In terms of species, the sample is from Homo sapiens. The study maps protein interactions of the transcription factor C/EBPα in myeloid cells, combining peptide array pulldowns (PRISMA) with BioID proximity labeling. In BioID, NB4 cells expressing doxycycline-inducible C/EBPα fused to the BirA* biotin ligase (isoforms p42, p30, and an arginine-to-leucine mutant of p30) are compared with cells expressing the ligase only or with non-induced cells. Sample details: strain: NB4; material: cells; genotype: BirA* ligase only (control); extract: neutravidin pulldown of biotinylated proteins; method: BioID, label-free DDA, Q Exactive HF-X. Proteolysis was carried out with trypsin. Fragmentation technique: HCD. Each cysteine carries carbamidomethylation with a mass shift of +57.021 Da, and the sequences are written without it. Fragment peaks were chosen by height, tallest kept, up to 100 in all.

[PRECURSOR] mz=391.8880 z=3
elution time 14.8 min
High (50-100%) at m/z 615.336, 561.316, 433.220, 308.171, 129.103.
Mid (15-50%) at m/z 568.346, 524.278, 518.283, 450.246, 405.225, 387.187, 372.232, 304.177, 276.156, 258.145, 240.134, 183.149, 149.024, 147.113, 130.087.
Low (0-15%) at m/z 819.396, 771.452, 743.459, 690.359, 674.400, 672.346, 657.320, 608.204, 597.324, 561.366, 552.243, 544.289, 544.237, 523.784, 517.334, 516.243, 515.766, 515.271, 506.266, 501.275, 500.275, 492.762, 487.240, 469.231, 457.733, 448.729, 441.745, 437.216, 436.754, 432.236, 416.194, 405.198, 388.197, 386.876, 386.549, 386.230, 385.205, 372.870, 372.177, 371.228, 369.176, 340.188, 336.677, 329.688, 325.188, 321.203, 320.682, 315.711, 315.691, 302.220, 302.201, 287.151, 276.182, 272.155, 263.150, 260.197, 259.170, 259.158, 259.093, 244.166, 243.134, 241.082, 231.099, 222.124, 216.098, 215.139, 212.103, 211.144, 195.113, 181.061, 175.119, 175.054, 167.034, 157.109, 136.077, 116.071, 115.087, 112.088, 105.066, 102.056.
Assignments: y1 +K at 147.11; y2 +L at 260.20; y4 +KE at 517.33; y4++ at 259.17; y5++ +L at 315.71; b4 at 544.24; b5 +L at 657.32; b7++ +KE at 457.73; y1-H2O at 129.10; y1-NH3 at 130.09; y3-H2O at 371.23; y8-H2O++ at 500.28; b7-H2O++ at 448.73; a4 at 516.24; E immonium at 102.06; R-NH3 immonium at 112.09
Likeliest peptide: REEELKELK, probability 0.90
Modified residues: none
Formula: C50H88N14O18
Calculated mass: 1172.6401 Da
Share of listed intensity explained: 19%
Cleavages seen: 4 of 8
From protein: PSME3-interacting protein (PSME3IP1, Q9GZU8)
Organism: Homo sapiens
Neutral mass: 1172.642 Da
Order not fixed by the main ion series: R1-E4, K6-E7